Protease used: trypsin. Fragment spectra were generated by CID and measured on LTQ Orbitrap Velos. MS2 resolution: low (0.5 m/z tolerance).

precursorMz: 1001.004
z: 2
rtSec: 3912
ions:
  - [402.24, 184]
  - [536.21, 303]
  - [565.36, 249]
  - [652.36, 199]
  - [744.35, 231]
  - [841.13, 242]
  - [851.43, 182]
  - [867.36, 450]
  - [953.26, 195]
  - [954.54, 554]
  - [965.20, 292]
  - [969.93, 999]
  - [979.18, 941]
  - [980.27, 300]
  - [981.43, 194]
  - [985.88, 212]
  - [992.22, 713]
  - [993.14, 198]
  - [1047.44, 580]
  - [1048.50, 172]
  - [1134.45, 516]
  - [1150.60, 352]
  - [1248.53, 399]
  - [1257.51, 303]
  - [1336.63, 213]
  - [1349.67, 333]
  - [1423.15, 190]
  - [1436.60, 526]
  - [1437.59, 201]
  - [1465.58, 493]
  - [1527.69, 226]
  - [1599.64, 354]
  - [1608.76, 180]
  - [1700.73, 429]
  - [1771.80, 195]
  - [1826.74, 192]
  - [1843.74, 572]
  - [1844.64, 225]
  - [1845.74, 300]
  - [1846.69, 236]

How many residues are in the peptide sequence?
15 residues long.

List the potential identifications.
(tmt)-ATYSTNSPVWEE(me)AFR - 0.90

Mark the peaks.
402.24 is b2, 536.21 is y4, 565.36 is b3, 652.36 is b4, 851.43 is y6, 867.36 is b6, 954.54 is b7, 992.22 is prec-H2O^2, 1047.44 is y8, 1048.50 is y8 13C, 1134.45 is y9, 1150.60 is b9, 1248.53 is y10, 1336.63 is b10, 1349.67 is y11, 1436.60 is y12, 1437.59 is y12 13C, 1465.58 is b11, 1599.64 is y13, 1608.76 is b12, 1700.73 is y14, 1826.74 is b14

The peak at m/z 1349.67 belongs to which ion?
m/z 1349.67 is labelled y11, which refers to the last 11 residues (TNSPVWEEAFR), charge 1+.

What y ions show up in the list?
y4, y6, y8, y9, y10, y11, y12, y13 and y14.

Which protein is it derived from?
Extended synaptotagmin-1 (Esyt1, Q3U7R1), residues 506 to 520.

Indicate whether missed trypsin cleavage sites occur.
It has none.